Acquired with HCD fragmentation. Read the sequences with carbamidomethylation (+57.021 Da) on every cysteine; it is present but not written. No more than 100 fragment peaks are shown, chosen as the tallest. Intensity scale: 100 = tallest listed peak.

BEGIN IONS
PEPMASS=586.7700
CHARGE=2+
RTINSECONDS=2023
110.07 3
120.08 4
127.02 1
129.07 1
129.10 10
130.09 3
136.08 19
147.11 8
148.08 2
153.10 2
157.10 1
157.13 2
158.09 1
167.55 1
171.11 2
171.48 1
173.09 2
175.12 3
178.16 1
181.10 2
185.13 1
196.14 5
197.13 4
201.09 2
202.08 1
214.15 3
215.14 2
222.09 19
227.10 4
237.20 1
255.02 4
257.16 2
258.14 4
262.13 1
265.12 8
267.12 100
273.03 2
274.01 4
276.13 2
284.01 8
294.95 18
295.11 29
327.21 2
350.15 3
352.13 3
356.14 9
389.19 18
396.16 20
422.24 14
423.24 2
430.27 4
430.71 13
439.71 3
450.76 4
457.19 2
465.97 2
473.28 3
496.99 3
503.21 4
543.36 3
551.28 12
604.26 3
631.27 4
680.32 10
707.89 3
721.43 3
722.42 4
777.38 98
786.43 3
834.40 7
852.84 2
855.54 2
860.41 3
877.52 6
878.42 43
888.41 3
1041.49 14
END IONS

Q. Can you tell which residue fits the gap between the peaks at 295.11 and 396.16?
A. The gap is 101.05, which matches threonine (T), residue mass 101.05.

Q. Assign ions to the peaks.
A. 147.11 is y1 +K, 422.24 is y3 +FQ, 551.28 is y4 +E, 680.32 is y5 +E, 777.38 is y6 +P, 389.19 is y6^2, 878.42 is y7 +T, 439.71 is y7^2, 1041.49 is y8 +Y, 295.11 is b2 +MY, 396.16 is b3 +T, 129.10 is y1-18, 130.09 is y1-17, 257.16 is y2-18, 258.14 is y2-17, 860.41 is y7-18, 430.71 is y7-18^2, 267.12 is a2, 227.10 is internal-PE, 265.12 is internal-YT, 276.13 is internal-FQ, 356.14 is internal-PEE, 457.19 is internal-TPEE, 503.21 is internal-PEEF, 631.27 is internal-PEEFQ, 120.08 is imm F, 136.08 is imm Y

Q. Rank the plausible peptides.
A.
#1 MYTPEEFQK (99%)

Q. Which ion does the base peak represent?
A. The peak at m/z 267.12 is a2: the first 2 residues (MY), charge 1+, minus CO.

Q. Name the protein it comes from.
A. Deubiquitinase OTUD6B (OTUD6B, Q8N6M0), residues 206 to 214.

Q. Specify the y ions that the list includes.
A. y1, y3, y4, y5, y6, y7 and y8.